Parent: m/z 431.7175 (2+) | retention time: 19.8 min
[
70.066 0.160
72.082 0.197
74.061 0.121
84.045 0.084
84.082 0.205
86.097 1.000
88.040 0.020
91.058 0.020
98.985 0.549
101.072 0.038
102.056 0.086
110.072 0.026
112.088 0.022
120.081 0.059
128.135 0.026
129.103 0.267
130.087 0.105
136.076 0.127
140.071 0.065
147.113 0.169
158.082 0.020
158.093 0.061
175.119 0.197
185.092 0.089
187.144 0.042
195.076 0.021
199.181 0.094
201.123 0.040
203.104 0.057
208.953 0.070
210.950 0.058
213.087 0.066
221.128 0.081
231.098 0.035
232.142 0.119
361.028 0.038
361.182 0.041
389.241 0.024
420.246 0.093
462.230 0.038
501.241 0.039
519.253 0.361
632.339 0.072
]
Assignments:
* 86.10 = L/I immonium
* 519.25 = y5
* 175.12 = y1
* 74.06 = T immonium
* 232.14 = y2
* 102.06 = a1
* 84.05 = E-H2O immonium
* 632.34 = y6
* 213.09 = b2-H2O
* 158.09 = y1-NH3
* 203.10 = a2
* 361.18 = y3
* 501.24 = y5-H2O
* 462.23 = y4
* 231.10 = b2
* 112.09 = R-NH3 immonium
Interpretation: ETIGTEGR
Estimated confidence: 0.99
Intensity explained: 47%
Backbone bonds with an ion: 6 of 7
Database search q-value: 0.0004
Species: Leishmania mexicana
Observed mass: 861.420 Da

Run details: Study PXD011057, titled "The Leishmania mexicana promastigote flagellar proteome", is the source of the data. Source organism: Leishmania mexicana MHOM/GT/2001/U1103. Conditions of this sample: run type: fraction series; time: promastigote stage; material: deflagellated cell bodies; extract: detergent-soluble (1% octylglucoside supernatant); fraction: gel slice 3. The digesting enzyme was trypsin. Run on Q Exactive.